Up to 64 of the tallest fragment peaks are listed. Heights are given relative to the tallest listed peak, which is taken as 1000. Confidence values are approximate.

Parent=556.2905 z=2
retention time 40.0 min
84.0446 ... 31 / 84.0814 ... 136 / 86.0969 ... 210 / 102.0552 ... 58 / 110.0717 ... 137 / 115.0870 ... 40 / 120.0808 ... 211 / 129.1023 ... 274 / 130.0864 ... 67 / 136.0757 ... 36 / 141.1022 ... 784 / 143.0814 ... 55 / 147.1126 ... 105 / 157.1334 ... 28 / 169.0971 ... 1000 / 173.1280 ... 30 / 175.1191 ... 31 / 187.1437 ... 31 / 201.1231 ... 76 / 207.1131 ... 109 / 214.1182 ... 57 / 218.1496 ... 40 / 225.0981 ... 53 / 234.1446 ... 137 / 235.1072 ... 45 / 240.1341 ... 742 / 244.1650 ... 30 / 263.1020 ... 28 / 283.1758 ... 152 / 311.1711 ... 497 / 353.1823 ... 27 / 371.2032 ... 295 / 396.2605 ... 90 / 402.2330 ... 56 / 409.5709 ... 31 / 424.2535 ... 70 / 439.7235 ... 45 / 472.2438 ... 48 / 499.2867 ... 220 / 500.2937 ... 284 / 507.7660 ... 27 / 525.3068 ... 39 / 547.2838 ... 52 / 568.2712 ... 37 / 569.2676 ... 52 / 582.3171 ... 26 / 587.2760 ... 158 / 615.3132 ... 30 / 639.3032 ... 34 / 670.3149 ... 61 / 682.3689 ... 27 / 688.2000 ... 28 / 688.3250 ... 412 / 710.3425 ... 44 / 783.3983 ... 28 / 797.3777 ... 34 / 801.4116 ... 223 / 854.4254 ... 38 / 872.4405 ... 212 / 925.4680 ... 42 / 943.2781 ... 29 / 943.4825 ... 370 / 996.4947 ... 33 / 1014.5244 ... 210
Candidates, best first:
1. PAAALTSEHSK - 0.99
Mods: none | Molecular formula: C47H78N14O17 | Intensity explained: 81% | Backbone bonds with an ion: 9 of 10 | Protein: E3 ubiquitin-protein ligase RBBP6 (Rbbp6, P97868) | Residues: 439-449 | Species: Mus musculus | Precursor neutral mass: 1110.566 Da | Termini: one end was not made by the enzyme
Fragment assignments: {"84.0446": "imm. E-H2O", "84.0814": "imm. K-NH3", "86.0969": "imm. L/I", "102.0552": "imm. E", "110.0717": "imm. H", "115.0870": "int AA-CO", "129.1023": "y1-H2O", "130.0864": "y1-NH3", "141.1022": "a2", "143.0814": "int AA", "147.1126": "y1", "169.0971": "b2", "214.1182": "int AAA", "225.0981": "int HS", "234.1446": "y2", "240.1341": "b3", "283.1758": "a4", "311.1711": "b4", "371.2032": "y3", "396.2605": "a5", "424.2535": "b5", "439.7235": "b9²⁺", "472.2438": "y9²⁺", "507.7660": "y10²⁺", "525.3068": "b6", "547.2838": "prec-H2O²⁺", "569.2676": "y5-H2O", "587.2760": "y5", "670.3149": "y6-H2O", "688.3250": "y6", "783.3983": "y7-H2O", "801.4116": "y7", "854.4254": "y8-H2O", "872.4405": "y8", "925.4680": "y9-H2O", "943.4825": "y9", "996.4947": "y10-H2O", "1014.5244": "y10"}

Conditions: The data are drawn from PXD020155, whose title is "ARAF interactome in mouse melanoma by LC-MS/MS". The material is from Mus musculus. Sample conditions: strain: NRAS-mutated mouse melanoma cells; material: cultured melanoma cells; medium: HAM F-12 with 10% fetal bovine serum; extract: anti-ARAF immunoprecipitation, on-bead tryptic digest. Proteins were digested with trypsin. The peptide ions were fragmented by HCD; the mass spectrometer was Q Exactive HF-X.